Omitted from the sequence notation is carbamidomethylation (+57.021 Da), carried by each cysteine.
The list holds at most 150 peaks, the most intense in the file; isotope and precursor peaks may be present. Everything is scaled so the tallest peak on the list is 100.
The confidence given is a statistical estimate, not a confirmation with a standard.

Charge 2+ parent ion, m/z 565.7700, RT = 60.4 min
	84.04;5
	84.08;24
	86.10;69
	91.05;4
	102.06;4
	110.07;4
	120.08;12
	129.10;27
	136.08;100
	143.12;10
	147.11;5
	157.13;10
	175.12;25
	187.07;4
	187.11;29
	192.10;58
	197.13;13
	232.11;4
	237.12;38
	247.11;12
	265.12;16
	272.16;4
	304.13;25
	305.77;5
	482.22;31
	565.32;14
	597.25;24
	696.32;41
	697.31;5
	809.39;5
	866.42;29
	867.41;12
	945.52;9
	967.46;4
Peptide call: YTGIVDCFR, 0.99
Calculated mass: 1129.5226 Da
Mass error: +2.5 ppm
Explained intensity: 64%
Backbone bonds with an ion: 7 of 8
Protein match: ADP/ATP translocase (BN1205_001930, B9PRA8)
Residues: 69-77
Measured neutral mass: 1129.525 Da
Residues whose order the peaks leave open: C7-F8
Ions assigned:
  136.08 imm. Y
  86.10 imm. L/I
  696.32 y(5)
  237.12 a(2)
  482.22 y(3)
  866.42 y(7)
  304.13 b(3)-H2O
  175.12 y(1)
  597.25 y(4)
  265.12 b(2)
  120.08 imm. F
  247.11 b(2)-H2O
  809.39 y(6)
  967.46 y(8)
  272.16 internal-TGI

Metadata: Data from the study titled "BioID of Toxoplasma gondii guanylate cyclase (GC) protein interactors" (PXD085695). Organism(s): Toxoplasma gondii RH. Recorded for this sample: strain: RH; material: tachyzoites (purified from human foreskin fibroblasts); treatment: biotin 160 µM; time: 18 h; medium: D10 medium on human foreskin fibroblasts; extract: streptavidin pull-down of biotinylated proteins, on-bead trypsin digest. Cleavage enzyme: trypsin. The instrument was Q Exactive.